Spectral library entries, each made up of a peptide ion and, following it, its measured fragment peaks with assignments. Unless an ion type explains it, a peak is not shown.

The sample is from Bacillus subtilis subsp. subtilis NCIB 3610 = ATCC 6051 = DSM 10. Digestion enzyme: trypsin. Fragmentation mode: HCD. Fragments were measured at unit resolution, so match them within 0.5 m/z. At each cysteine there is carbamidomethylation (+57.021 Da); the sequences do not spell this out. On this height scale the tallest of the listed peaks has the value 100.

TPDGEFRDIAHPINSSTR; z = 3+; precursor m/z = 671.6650
<pre>
(314.20, 8) (b3)
(387.95, 47) (y7++)
(450.35, 17) (y4)
(456.44, 12) (y8++ or y12+++)
(459.90, 7) (b8++)
(547.18, 8) (y5-NH3)
(548.54, 8) (y10++ or y14+++)
(564.27, 52) (y5)
(565.26, 15) (y5 M+1)
(567.61, 19) (y15+++)
(620.59, 13) (b11++)
(638.25, 25) (y17+++)
(677.31, 25) (y6)
(678.33, 10) (y6 M+1)
(757.44, 15) (y13++ or y7-NH3)
(774.32, 100) (y7)
(775.37, 52) (y7 M+1)
(850.79, 19) (y15++)
(918.24, 8) (b8)
(956.80, 8) (y17++)
(1031.41, 6) (b9)
(1102.48, 23) (b10)
</pre>
Probability correct: 99%

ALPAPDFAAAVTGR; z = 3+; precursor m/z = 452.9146
<pre>
(216.65, 6) (y4++)
(232.17, 11) (y2)
(316.19, 8) (y3-NH3)
(333.16, 53) (y3)
(432.24, 65) (y4)
(433.26, 10) (y4 M+1)
(503.03, 100) (y10++)
(538.44, 4) (y11++)
(574.21, 49) (y6)
(575.22, 11) (y6 M+1)
(587.05, 5) (y12++)
(645.30, 18) (y7)
(712.25, 6) (b7)
(792.41, 12) (y8)
(793.47, 4) (y8 M+1)
(907.31, 8) (y9)
(1004.44, 18) (y10)
(1005.50, 9) (y10 M+1)
</pre>
Probability correct: 99%